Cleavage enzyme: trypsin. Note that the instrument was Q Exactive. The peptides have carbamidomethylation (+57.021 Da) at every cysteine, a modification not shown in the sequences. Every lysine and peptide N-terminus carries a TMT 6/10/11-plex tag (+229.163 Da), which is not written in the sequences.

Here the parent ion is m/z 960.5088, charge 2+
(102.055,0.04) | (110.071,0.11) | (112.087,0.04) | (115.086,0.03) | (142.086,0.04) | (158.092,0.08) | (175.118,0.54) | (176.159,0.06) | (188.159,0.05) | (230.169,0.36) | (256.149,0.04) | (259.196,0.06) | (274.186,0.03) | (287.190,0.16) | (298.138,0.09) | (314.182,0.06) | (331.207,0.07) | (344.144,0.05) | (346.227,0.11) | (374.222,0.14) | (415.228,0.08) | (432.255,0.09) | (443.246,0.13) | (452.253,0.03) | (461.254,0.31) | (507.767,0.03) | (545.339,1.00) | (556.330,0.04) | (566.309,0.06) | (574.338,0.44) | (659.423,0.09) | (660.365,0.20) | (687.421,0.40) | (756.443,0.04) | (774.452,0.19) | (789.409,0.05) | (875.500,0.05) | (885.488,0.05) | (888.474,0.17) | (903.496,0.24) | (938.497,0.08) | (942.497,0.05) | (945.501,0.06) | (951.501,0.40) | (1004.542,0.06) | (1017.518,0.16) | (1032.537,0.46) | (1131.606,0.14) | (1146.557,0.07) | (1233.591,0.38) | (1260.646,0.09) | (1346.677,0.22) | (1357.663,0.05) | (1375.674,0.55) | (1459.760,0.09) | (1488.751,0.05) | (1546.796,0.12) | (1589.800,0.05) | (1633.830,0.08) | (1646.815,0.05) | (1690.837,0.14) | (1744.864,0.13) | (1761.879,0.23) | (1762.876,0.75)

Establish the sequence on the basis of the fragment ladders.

The precursor at m/z 960.5088, charge 2+, has a neutral mass of 1919.003 Da.

y ladder from the C-terminus, baseline water + proton = 19.018:
y1 175.118: +156.100 = R
y2 274.186: +99.068 = V
y3 331.207: +57.021 = G
y4 432.255: +101.048 = T
y5 545.339: +113.084 = L/I
y6 660.365: +115.026 = D
y7 789.409: +129.044 = E
y8 888.474: +99.065 = V
y9 1017.518: +129.044 = E
y10 1146.557: +129.039 = E
y11 1233.591: +87.034 = S
y12 1346.677: +113.086 = L/I
y13 1459.760: +113.083 = L/I
y14 1546.796: +87.036 = S
y15 1633.830: +87.034 = S
Whole peptide (MH+) minus the last y ion: 286.18 = G with the terminal +229.16

With a proton (1.007) as the starting point, the b ladder from the N-terminus reads:
b1 287.190: +286.183 = G with the terminal +229.16
b2 374.222: +87.032 = S
b3 461.254: +87.032 = S
b4 574.338: +113.084 = L/I
b5 687.421: +113.083 = L/I
b6 774.452: +87.031 = S
b7 903.496: +129.044 = E
b8 1032.537: +129.041 = E
b9 1131.606: +99.069 = V
b10 1260.646: +129.040 = E
b11 1375.674: +115.028 = D
b12 1488.751: +113.077 = L/I
b13 1589.800: +101.049 = T
b14 1646.815: +57.015 = G
Gap between the last b ion and the whole peptide (MH+, less water): 255.18 = a gap, perhaps R + V

The matched peptide reads GSSLLSEEVEDLTGVR and has a calculated mass of 1919.005 Da. The steps do not tell L from I, so the letters chosen there are not shown by the ladders.

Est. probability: 99%
Identified fragments: {"E immonium": 102.055, "R-NH3 immonium": 112.087, "y1-NH3": 158.092, "y1": 175.118, "whole tag": 230.169, "a1": 259.196, "y2": 274.186, "b1": 287.190, "y3-NH3": 314.182, "y3": 331.207, "internal VED": 344.144, "a2": 346.227, "b2": 374.222, "y4-NH3": 415.228, "y4": 432.255, "b3-H2O": 443.246, "b3": 461.254, "y5": 545.339, "b4-H2O": 556.330, "b4": 574.338, "a5": 659.423, "y6": 660.365, "b5": 687.421, "b6-H2O": 756.443, "b6": 774.452, "y7": 789.409, "a7": 875.500, "b7-H2O": 885.488, "y8": 888.474, "b7": 903.496, "p-H2O(2+)": 951.501, "a8": 1004.542, "y9": 1017.518, "b8": 1032.537, "b9": 1131.606, "y10": 1146.557, "y11": 1233.591, "b10": 1260.646, "y12": 1346.677, "b11-H2O": 1357.663, "b11": 1375.674, "y13": 1459.760, "b12": 1488.751, "y14": 1546.796, "b13": 1589.800, "y15": 1633.830, "b14": 1646.815}